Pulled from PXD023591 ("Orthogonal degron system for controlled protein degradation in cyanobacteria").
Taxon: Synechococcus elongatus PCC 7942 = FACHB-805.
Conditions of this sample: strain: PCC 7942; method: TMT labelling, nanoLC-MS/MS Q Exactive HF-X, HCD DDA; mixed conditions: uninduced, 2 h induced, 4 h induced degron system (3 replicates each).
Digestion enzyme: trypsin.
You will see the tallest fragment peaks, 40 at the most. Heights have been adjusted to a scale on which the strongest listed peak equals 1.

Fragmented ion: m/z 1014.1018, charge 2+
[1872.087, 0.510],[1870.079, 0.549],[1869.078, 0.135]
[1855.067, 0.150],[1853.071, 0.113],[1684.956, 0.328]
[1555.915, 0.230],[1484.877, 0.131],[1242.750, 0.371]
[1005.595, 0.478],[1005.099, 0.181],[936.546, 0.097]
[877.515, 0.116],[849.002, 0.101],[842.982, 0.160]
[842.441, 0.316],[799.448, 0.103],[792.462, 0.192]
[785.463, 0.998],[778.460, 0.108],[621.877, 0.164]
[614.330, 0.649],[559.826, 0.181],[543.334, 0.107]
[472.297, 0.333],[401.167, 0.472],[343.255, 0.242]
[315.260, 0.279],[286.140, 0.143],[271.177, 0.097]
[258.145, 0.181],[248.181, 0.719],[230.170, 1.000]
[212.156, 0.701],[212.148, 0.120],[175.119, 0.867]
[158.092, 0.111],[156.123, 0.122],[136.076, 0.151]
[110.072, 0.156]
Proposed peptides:
* [+229.1629]-IEAGGK[+229.1629]LDLNNIGVR (confidence 0.99)
Formula: C83[13C]8H157N23[15N]2O26 | Mass error: -2.5 ppm | Matched intensity: 53% | Species: Synechococcus elongatus | Neutral mass: 2026.189 Da | Residues the ladder does not order: G4-D8, L9-N11
Ion assignments:
[1872.087, 0.510] none,[1870.079, 0.549] none,[1869.078, 0.135] none
[1855.067, 0.150] none,[1853.071, 0.113] none,[1684.956, 0.328] y14
[1555.915, 0.230] y13,[1484.877, 0.131] y12,[1242.750, 0.371] b8
[1005.595, 0.478] precursor-NH3++,[1005.099, 0.181] precursor-H2O++,[936.546, 0.097] none
[877.515, 0.116] b13++,[849.002, 0.101] b12++,[842.982, 0.160] y14++
[842.441, 0.316] none,[799.448, 0.103] none,[792.462, 0.192] b11++
[785.463, 0.998] y7,[778.460, 0.108] y13++,[621.877, 0.164] b8++
[614.330, 0.649] none,[559.826, 0.181] none,[543.334, 0.107] b3
[472.297, 0.333] b2,[401.167, 0.472] none,[343.255, 0.242] b1
[315.260, 0.279] a1,[286.140, 0.143] none,[271.177, 0.097] none
[258.145, 0.181] none,[248.181, 0.719] none,[230.170, 1.000] whole tag
[212.156, 0.701] none,[212.148, 0.120] none,[175.119, 0.867] y1
[158.092, 0.111] y1-NH3,[156.123, 0.122] none,[136.076, 0.151] none
[110.072, 0.156] none